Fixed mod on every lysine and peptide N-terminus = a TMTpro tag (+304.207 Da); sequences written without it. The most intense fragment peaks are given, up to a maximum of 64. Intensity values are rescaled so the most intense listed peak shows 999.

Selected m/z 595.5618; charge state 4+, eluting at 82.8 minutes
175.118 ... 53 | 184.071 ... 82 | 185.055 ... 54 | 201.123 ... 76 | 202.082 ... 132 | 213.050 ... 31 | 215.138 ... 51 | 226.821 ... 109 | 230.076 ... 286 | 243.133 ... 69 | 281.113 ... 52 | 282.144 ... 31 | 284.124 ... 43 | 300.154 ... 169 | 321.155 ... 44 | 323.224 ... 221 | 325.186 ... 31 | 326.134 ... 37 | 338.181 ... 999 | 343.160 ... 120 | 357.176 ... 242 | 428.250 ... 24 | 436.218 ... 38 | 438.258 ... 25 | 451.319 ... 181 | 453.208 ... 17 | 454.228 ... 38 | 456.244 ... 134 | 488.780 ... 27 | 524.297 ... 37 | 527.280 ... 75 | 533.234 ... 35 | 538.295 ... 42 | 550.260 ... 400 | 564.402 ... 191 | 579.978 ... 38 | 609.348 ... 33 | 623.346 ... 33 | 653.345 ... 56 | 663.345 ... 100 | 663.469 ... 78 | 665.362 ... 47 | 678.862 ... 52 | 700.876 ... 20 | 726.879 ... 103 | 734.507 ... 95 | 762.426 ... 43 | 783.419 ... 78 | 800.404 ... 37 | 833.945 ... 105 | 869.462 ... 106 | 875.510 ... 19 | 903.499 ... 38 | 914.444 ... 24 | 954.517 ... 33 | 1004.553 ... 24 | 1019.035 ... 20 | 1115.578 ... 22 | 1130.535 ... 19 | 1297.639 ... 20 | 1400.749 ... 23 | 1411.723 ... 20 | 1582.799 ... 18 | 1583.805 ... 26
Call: NDIEGLATLFSNHIPDYR
Confidence: 0.90
Modifications: only the fixed ones; Elemental formula: C100[13C]7H164N26[15N]2O33; Calculated mass: 2378.2191 Da; Share of listed intensity explained: 35%; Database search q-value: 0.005
Peak identities: 175.118 -> y1+, 282.144 -> int IEG-H2O, 300.154 -> int IEG, 321.155 -> y2-NH3+, 338.181 -> y2+, 453.208 -> y3+, 533.234 -> y4-NH3+, 550.260 -> y4+, 663.345 -> y5+, 800.404 -> y6+, 914.444 -> y7+, 1130.535 -> y9-H2O+

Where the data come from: The sample was digested using trypsin. Acquired on Orbitrap Fusion Lumos.